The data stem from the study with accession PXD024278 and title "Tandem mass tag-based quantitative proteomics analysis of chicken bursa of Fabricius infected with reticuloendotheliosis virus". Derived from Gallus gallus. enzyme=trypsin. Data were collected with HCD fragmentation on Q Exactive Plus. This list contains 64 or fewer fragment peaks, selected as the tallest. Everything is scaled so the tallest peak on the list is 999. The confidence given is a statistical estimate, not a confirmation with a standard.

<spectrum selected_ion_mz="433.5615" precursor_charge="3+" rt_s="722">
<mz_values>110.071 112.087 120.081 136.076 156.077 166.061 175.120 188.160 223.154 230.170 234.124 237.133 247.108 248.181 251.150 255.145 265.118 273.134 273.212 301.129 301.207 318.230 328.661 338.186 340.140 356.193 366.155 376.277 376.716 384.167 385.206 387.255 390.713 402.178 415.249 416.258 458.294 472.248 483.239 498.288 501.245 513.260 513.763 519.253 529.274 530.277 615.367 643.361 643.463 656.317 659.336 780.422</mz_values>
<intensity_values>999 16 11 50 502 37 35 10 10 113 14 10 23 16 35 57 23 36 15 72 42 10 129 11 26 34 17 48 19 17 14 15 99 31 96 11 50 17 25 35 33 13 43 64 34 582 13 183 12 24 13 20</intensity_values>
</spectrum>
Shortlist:
  (+229.16)-ANDIHYTVH - 99%
Mods: a TMT 6/10/11-plex tag on the N-terminus | Mass error: +0.7 ppm | Matched intensity: 88% | Bond coverage: 8 of 8 | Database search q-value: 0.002 | Source protein: Tripeptidyl-peptidase 2 (TPP2, A0A1D5P774)
Peak identities: 156.077 y1 | 255.145 y2 | 356.193 y3 | 519.253 y4 | 656.317 y5 | 328.661 y5++ | 385.206 y6++ | 301.207 b1 | 415.249 b2 | 530.277 b3 | 643.361 b4 | 780.422 b5 | 390.713 b5++ | 472.248 b6++ | 237.133 y2-H2O | 338.186 y3-H2O | 501.245 y4-H2O | 513.763 b7-H2O++ | 273.212 a1 | 387.255 a2 | 615.367 a4 | 223.154 int(IH-CO) | 247.108 int(YT-H2O) | 251.150 int(IH) | 265.118 int(YT) | 273.134 int(HY-CO) | 301.129 int(HY) | 384.167 int(HYT-H2O) | 402.178 int(HYT) | 110.071 imm(H) | 136.076 imm(Y) | 230.170 tag ion